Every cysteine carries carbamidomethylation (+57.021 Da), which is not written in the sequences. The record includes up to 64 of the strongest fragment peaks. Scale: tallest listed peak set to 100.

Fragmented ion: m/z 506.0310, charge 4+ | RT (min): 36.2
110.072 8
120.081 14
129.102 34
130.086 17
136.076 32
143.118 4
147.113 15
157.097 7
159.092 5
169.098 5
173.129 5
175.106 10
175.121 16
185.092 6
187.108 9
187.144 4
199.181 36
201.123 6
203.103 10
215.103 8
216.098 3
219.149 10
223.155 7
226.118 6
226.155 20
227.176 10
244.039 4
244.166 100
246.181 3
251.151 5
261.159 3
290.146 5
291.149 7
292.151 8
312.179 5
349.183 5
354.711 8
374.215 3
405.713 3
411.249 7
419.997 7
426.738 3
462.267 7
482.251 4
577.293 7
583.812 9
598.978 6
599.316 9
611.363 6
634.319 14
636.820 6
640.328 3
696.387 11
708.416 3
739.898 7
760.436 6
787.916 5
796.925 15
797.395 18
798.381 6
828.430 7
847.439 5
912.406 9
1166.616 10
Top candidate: LLTTNSPKPQISDRPPEK
How sure: good
Alternatives: n/a
Mods: none
Backbone bonds with an ion: 8 of 17
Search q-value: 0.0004
From protein: Histone-lysine N-methyltransferase, H3 lysine-36 specific (Nsd1, O88491)
Protein's organism: Mus musculus
Neutral mass: 2020.095 Da
Stretches of unproven order: P7-K8, P9-P15, P16-E17
Assigned peaks: y1-H2O at 129.102 | y1-NH3 at 130.086 | y1 at 147.113 | y3^2+ at 187.108 | a2 at 199.181 | b2 at 227.176 | y7-H2O^2+ at 405.713 | y10^2+ at 583.812 | y16^3+ at 598.978 | y16^3+ isotope at 599.316 | y12^2+ at 696.387 | y13^2+ at 739.898 | y14-H2O^2+ at 787.916 | y14^2+ at 796.925 | y15^2+ at 847.439 | y10 at 1166.616

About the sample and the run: The sample was obtained from Mus musculus. Conditions of this sample: strain: E14 mouse embryonic stem cells; material: cell lysate; genotype: stable expression of human PADI4; extract: cyclic peptide pull-down. Proteins were proteolysed with trypsin. Tandem mass spectra were obtained on Q Exactive by means of HCD fragmentation.